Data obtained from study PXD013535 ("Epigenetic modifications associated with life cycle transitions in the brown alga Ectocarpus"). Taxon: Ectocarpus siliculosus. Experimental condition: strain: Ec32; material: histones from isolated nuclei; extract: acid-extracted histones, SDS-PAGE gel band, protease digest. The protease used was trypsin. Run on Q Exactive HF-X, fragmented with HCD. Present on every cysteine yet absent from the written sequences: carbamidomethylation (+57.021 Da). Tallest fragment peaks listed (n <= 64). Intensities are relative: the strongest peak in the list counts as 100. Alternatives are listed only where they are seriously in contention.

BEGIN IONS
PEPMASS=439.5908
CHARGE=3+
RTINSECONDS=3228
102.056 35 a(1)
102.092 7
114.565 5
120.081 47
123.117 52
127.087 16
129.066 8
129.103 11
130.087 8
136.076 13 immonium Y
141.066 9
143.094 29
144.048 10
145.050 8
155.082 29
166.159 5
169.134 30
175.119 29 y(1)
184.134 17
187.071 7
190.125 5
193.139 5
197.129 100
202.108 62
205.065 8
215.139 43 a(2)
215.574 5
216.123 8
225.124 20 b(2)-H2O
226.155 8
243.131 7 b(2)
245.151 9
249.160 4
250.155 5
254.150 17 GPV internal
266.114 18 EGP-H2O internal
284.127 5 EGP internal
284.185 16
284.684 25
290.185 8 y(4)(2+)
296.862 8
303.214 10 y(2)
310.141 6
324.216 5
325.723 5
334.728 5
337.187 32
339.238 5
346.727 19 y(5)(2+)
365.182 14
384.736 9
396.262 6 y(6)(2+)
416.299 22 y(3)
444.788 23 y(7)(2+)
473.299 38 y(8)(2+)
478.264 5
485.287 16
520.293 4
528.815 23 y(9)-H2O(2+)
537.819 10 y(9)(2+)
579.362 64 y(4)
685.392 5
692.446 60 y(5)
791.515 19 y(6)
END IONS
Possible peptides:
* ELEGPVLYLKR	0.99
PTMs: none
Molecular formula: C61H101N15O17
Error: +0.4 ppm
Share of listed intensity explained: 42%
Cleavages seen: 9 of 10
Source protein: Profilin (PFN1, D8LT76)
Residues: 91-101
Taxon: Ectocarpus siliculosus
Order not shown by the fragments: E1-L2